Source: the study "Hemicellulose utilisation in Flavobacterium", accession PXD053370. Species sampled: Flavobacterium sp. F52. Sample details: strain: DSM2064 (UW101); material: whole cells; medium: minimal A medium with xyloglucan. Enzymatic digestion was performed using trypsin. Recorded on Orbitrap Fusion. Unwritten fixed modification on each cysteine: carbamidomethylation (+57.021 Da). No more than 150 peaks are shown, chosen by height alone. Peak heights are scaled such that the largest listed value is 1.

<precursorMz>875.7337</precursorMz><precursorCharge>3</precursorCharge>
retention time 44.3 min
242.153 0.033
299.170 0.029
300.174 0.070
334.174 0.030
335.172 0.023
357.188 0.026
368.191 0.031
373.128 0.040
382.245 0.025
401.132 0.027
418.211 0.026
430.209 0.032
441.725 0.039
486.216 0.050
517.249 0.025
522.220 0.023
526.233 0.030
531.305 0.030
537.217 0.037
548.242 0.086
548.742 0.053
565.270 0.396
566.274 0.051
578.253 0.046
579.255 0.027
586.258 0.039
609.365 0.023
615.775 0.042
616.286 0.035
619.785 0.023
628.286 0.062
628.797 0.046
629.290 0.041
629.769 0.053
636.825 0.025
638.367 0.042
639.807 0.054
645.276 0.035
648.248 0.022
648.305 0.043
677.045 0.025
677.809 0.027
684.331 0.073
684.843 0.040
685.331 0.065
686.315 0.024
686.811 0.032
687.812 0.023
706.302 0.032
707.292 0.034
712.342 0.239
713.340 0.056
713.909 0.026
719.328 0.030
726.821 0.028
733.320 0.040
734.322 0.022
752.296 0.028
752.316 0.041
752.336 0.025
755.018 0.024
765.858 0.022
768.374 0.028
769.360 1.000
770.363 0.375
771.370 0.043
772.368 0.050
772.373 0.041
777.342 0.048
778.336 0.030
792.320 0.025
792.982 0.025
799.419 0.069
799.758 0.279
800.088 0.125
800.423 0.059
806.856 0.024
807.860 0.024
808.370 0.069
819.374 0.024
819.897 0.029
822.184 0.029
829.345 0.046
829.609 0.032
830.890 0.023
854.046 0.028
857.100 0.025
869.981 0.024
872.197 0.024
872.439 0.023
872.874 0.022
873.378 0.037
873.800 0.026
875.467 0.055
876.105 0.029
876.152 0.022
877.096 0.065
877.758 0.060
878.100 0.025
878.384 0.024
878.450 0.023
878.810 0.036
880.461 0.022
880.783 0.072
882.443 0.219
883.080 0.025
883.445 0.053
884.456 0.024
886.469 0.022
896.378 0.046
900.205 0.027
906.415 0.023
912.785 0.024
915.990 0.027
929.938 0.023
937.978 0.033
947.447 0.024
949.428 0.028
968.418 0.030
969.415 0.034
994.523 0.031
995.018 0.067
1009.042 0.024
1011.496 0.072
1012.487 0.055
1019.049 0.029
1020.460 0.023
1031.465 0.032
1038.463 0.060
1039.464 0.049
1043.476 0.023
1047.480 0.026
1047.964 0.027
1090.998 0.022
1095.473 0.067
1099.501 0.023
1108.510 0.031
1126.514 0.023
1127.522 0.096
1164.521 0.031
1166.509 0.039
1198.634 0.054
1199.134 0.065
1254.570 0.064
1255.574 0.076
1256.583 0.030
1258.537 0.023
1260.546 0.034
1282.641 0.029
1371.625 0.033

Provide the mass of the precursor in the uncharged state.
Computed: 2624.179 Da. Method: (m/z − 1.00728) × 3.

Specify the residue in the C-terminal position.
Arginine [R].

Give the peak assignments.
y(4) at 565.270, y(5) +F at 712.342, y(6) +G at 769.360, y(7) +L at 882.443, y(7)²⁺ at 441.725, y(8) +E at 1011.496, y(9) +D at 1126.514, y(10) +Q at 1254.570, y(11)²⁺ +I at 684.331, y(12)²⁺ +Y at 765.858, b(4) at 299.170, b(5) +M at 430.209, b(6) +S at 517.249, b(8) +SE at 733.320, b(9) +Y at 896.378, b(11) +AA at 1038.463, b(12) +G at 1095.473, b(13) +Y at 1258.537, b(14) +I at 1371.625, y(4)-NH3 at 548.242, y(6)-NH3 at 752.336, y(9)-H2O at 1108.510, b(7)-H2O at 586.258, int(GYI) at 334.174, int(IQDE) at 486.216, y(4) iso1 at 566.274, y(5) iso1 at 713.340, b(8) iso1 at 734.322, y(6) iso1 at 770.363, y(6) iso2 at 771.370, y(6) iso3 at 772.373, y(7) iso1 at 883.445, y(7) iso2 at 884.456, b(11) iso1 at 1039.464, y(10) iso1 at 1255.574, y(10) iso2 at 1256.583

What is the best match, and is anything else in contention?
AGGIMSSEYAAGYIQDELGFFENR (almost certain)

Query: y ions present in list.
y4, y5, y6, y7, y8, y9, y10, y11 and y12.

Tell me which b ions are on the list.
b4, b5, b6, b8, b9, b11, b12, b13 and b14.

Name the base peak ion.
At m/z 769.360 the ion is y(6), which denotes the last 6 residues (GFFENR), charge 1+.